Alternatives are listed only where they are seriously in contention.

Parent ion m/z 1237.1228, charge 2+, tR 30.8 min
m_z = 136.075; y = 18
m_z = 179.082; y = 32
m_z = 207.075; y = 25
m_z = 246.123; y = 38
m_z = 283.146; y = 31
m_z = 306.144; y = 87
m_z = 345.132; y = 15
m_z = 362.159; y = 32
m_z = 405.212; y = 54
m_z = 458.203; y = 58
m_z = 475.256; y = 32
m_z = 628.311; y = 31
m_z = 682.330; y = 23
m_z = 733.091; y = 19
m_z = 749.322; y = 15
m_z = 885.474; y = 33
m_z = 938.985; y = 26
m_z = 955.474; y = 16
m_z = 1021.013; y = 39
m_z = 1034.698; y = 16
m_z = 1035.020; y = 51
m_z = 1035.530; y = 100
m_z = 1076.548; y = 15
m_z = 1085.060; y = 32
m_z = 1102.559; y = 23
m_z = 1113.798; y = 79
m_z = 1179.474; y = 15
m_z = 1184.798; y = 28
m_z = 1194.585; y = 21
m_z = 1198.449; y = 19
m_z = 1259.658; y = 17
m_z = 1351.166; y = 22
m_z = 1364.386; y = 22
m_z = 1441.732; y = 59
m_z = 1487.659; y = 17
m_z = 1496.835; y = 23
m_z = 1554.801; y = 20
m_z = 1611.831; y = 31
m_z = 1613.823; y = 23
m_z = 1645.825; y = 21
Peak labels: 1102.56 -> y10 | 1441.73 -> y13 | 1554.80 -> y14 | 1611.83 -> y15 | 1035.02 -> y19++ | 207.08 -> b1 | 306.14 -> b2 | 405.21 -> b3 | 749.32 -> b6 | 179.08 -> a1 | 458.20 -> int. PSC[+57.0215]L | 628.31 -> int. PSC[+57.0215]LGL | 136.08 -> immonium Y | 1035.53 -> y19++ isotope
Peptide matches:
1. [+43.0058]-YVVPSC[+57.0215]LGLPLEYGSYTTALAR	toss-up
Precursor neutral mass: 2472.231 Da

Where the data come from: The sample was digested using trypsin. Note that fragmentation was by CID.